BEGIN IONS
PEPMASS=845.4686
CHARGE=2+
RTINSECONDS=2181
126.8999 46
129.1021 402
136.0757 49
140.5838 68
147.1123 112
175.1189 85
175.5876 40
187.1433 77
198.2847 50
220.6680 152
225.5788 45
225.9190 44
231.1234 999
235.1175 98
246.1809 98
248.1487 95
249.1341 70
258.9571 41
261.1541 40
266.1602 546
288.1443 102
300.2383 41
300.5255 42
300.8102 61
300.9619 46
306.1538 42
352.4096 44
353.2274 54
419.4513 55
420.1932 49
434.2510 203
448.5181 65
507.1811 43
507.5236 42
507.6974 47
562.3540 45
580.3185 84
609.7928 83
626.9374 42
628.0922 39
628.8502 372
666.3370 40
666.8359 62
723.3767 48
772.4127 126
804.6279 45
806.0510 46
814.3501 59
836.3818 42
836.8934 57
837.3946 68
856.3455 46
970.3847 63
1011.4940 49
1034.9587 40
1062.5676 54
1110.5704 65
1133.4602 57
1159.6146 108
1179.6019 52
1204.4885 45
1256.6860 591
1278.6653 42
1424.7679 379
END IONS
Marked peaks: 147.11 y1 | 246.18 y2 | 1062.57 y9 | 1159.61 y10 | 580.32 y10^2 | 1256.69 y11 | 628.85 y11^2 | 1424.77 y13 | 266.16 b2 | 434.25 b4 | 609.79 b11^2 | 666.34 b12^2 | 772.41 b14^2 | 129.10 y1-H2O | 248.15 b2-H2O | 249.13 b2-NH3 | 235.12 int HP | 306.15 int HPA | 136.08 imm. Y | 666.84 b12^2 isotope
Likeliest peptide: KHPAPPPSNYEILVK
Posterior probability: 0.99
Chemical formula: C79H124N20O21 | Explained intensity: 52% | Bond coverage: 8 of 14 | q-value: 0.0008 | Source protein: Exosome complex exonuclease RRP44 (DIS3, Q9Y2L1) | Protein positions: 690-704 | Species: Homo sapiens | Order not fixed by the main ion series: K1-H2, P3-A4, P7-E11

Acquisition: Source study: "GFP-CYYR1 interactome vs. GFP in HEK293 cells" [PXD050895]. Taxon: Homo sapiens. Digestion: trypsin. Acquisition: HCD on Q Exactive HF-X.